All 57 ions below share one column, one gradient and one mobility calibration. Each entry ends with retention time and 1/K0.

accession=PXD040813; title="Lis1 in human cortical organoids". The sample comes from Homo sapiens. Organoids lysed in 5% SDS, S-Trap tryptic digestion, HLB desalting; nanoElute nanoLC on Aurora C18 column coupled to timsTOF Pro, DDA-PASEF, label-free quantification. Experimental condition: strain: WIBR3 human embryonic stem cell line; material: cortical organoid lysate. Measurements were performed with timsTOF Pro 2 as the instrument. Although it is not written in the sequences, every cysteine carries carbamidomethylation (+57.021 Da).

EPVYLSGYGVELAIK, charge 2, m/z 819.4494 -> 1/K0 1.062, RT 66.8 min
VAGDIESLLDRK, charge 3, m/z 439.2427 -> 1/K0 0.761, RT 46.6 min
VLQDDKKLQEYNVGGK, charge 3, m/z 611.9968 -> 1/K0 0.843, RT 23.2 min
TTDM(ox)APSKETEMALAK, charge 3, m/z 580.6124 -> 1/K0 0.842, RT 22.0 min
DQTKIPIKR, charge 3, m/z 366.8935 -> 1/K0 0.677, RT 9.5 min
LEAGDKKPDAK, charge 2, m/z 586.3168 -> 1/K0 0.841, RT 2.2 min
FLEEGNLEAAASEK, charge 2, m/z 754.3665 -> 1/K0 0.976, RT 43.5 min
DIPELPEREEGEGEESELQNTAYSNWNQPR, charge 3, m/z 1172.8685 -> 1/K0 1.047, RT 58.4 min
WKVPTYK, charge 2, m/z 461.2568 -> 1/K0 0.780, RT 25.9 min
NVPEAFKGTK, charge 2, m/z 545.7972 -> 1/K0 0.863, RT 11.6 min
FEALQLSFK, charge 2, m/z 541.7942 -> 1/K0 0.825, RT 57.7 min
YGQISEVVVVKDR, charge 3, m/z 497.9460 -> 1/K0 0.810, RT 35.3 min
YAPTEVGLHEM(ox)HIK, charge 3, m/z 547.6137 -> 1/K0 0.805, RT 23.5 min
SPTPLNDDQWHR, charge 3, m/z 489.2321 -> 1/K0 0.728, RT 26.3 min
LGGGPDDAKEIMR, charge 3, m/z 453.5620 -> 1/K0 0.695, RT 26.3 min
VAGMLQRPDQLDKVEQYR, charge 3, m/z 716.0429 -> 1/K0 0.924, RT 42.5 min
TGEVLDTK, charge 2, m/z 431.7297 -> 1/K0 0.750, RT 10.5 min
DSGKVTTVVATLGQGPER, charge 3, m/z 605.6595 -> 1/K0 0.899, RT 42.9 min
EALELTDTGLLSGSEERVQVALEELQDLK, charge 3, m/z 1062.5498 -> 1/K0 1.048, RT 100.7 min
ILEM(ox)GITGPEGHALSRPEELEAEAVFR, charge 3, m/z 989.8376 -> 1/K0 1.029, RT 61.2 min
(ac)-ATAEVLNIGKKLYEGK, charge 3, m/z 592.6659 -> 1/K0 0.836, RT 63.5 min
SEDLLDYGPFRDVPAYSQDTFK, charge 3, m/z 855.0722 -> 1/K0 0.904, RT 71.3 min
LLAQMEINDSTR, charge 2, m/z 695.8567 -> 1/K0 0.978, RT 40.9 min
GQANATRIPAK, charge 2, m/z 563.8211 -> 1/K0 0.883, RT 4.2 min
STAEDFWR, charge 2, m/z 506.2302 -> 1/K0 0.796, RT 36.3 min
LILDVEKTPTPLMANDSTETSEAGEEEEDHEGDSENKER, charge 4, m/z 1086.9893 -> 1/K0 1.134, RT 51.8 min
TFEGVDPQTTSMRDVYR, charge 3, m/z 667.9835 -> 1/K0 0.847, RT 43.4 min
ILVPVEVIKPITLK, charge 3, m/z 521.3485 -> 1/K0 0.863, RT 67.4 min
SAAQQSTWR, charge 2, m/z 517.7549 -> 1/K0 0.797, RT 8.3 min
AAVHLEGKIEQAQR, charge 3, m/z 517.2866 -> 1/K0 0.809, RT 16.8 min
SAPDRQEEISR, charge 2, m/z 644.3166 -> 1/K0 0.913, RT 6.6 min
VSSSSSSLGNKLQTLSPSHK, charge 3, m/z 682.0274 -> 1/K0 0.916, RT 26.9 min
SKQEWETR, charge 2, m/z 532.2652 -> 1/K0 0.832, RT 4.6 min
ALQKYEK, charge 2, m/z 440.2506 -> 1/K0 0.791, RT 3.6 min
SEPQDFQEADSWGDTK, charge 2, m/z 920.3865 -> 1/K0 1.042, RT 41.3 min
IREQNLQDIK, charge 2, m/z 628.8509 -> 1/K0 0.910, RT 16.7 min
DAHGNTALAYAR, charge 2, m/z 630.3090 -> 1/K0 0.921, RT 15.9 min
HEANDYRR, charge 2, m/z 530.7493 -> 1/K0 0.810, RT 2.0 min
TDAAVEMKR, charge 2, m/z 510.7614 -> 1/K0 0.838, RT 7.3 min
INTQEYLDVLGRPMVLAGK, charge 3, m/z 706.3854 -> 1/K0 0.859, RT 68.9 min
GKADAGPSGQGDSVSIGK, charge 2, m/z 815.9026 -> 1/K0 0.993, RT 13.7 min
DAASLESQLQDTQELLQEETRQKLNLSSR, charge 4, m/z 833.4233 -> 1/K0 0.959, RT 74.4 min
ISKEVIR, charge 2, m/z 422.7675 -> 1/K0 0.763, RT 7.6 min
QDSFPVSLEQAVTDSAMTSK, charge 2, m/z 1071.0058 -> 1/K0 1.160, RT 69.7 min
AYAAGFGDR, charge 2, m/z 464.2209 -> 1/K0 0.781, RT 17.9 min
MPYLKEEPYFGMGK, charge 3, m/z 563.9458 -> 1/K0 0.827, RT 52.8 min
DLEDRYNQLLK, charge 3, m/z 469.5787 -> 1/K0 0.715, RT 44.3 min
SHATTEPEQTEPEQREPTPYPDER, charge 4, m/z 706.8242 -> 1/K0 0.888, RT 21.9 min
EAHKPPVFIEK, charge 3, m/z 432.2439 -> 1/K0 0.732, RT 17.4 min
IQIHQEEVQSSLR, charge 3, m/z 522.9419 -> 1/K0 0.777, RT 55.4 min
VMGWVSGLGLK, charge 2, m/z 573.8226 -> 1/K0 0.864, RT 60.9 min
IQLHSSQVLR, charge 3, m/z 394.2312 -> 1/K0 0.713, RT 21.1 min
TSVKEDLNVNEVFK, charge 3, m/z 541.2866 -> 1/K0 0.814, RT 45.0 min
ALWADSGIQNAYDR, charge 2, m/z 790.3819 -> 1/K0 1.010, RT 50.1 min
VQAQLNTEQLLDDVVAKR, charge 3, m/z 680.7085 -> 1/K0 0.897, RT 61.6 min
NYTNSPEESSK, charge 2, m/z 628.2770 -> 1/K0 0.882, RT 6.9 min
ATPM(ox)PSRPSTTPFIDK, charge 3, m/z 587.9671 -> 1/K0 0.791, RT 30.4 min